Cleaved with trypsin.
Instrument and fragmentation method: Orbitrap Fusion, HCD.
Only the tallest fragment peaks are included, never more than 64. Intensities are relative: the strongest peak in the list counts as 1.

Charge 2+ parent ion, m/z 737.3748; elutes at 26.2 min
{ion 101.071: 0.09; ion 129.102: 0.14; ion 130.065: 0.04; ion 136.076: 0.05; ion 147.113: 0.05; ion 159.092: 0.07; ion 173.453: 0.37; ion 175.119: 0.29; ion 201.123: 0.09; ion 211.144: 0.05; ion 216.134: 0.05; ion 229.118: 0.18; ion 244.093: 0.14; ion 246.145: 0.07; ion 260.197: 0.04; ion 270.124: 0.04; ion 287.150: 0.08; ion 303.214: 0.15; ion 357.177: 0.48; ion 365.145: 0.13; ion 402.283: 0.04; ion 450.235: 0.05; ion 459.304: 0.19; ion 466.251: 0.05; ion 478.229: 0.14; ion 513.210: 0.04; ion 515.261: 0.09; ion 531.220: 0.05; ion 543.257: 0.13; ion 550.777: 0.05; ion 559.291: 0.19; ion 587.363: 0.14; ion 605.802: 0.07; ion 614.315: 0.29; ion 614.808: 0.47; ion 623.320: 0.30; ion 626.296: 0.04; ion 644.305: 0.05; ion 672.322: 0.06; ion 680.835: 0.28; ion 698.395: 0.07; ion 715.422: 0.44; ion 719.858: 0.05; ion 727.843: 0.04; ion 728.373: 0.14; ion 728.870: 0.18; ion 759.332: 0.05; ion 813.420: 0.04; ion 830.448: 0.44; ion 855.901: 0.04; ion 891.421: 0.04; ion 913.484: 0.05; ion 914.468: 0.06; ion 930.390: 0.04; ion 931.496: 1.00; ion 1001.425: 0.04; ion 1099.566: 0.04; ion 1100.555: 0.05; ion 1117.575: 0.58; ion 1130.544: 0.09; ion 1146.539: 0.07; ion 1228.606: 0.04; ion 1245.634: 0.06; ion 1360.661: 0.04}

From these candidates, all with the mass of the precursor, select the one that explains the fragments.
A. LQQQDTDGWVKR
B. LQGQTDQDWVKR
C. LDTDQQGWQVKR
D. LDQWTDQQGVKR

D fits best. Matched b and y fragment ions: 5 for A, 5 for B, 8 for C and 20 for D.

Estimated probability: 0.99
Annotated peaks: immonium Q at 101.07, immonium W at 159.09, y1 at 175.12, a2 at 201.12, b2 at 229.12, internal DQ at 244.09, y2 at 303.21, b3 at 357.18, y3 at 402.28, y4 at 459.30, y8 2+ at 466.25, a4 at 515.26, internal DQWT at 531.22, b4 at 543.26, y9-NH3 2+ at 550.78, y9 2+ at 559.29, y5 at 587.36, y10-H2O 2+ at 614.32, y10-NH3 2+ at 614.81, y10 2+ at 623.32, b5-H2O at 626.30, b5 at 644.31, y11-NH3 2+ at 672.32, y11 2+ at 680.84, y6-NH3 at 698.40, y6 at 715.42, precursor-H2O 2+ at 728.37, precursor-NH3 2+ at 728.87, b6 at 759.33, y7-NH3 at 813.42, y7 at 830.45, y8-H2O at 913.48, y8-NH3 at 914.47, y8 at 931.50, y9-H2O at 1099.57, y9-NH3 at 1100.56, y9 at 1117.58, y10-NH3 at 1228.61, y10 at 1245.63, y11 at 1360.66